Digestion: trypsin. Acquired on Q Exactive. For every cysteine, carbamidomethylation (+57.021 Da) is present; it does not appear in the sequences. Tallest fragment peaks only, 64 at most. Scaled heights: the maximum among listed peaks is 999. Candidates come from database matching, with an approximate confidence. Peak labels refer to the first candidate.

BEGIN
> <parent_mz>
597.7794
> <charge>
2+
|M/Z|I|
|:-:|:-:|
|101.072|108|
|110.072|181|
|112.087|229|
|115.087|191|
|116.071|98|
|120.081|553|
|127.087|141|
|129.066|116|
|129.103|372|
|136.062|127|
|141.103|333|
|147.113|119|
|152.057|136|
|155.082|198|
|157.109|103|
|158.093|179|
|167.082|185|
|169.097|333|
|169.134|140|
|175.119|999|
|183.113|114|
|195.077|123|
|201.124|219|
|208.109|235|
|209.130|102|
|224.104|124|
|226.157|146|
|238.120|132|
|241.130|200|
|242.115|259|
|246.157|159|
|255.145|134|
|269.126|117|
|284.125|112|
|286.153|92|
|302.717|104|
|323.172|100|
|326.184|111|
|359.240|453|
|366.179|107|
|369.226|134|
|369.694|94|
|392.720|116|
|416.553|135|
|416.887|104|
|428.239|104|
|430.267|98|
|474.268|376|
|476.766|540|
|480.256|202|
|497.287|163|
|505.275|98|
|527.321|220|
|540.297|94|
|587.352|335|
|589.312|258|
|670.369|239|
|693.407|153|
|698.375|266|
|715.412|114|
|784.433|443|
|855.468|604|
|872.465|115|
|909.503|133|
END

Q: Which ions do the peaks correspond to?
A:
175.119,y1 +R
246.157,y2 +A
359.240,y3 +L
474.268,y4 +D
587.352,y5 +L
715.412,y6 +Q
242.115,b3 +SGP
157.109,y1-H2O
158.093,y1-NH3
784.433,y7-H3PO4
392.720,y7-H3PO4 2+
855.468,y8-H3PO4
428.239,y8-H3PO4 2+
476.766,y9-H3PO4 2+
505.275,y10-H3PO4 2+
224.104,b3-H2O
101.072,imm. Q
112.087,imm. R-NH3

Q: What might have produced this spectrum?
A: SGPAS[+79.9663]QLDLAR, probability 99%